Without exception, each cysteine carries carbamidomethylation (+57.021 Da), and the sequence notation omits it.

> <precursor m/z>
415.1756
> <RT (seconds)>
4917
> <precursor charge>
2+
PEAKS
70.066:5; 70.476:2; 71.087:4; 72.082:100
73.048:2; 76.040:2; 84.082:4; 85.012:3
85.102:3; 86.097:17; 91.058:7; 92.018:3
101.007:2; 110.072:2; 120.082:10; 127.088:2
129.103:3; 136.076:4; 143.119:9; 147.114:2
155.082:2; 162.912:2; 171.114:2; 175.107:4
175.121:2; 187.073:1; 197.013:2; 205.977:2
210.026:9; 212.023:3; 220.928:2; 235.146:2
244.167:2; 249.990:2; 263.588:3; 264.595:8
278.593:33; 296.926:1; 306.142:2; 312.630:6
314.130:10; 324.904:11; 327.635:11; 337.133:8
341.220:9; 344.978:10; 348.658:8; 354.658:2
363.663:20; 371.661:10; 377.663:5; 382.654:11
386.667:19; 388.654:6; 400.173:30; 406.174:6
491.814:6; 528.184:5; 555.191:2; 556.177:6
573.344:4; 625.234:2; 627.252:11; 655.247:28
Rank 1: unknown
Precursor neutral mass: 828.337 Da

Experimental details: The proteins underwent trypsin digestion. The data come from Q Exactive.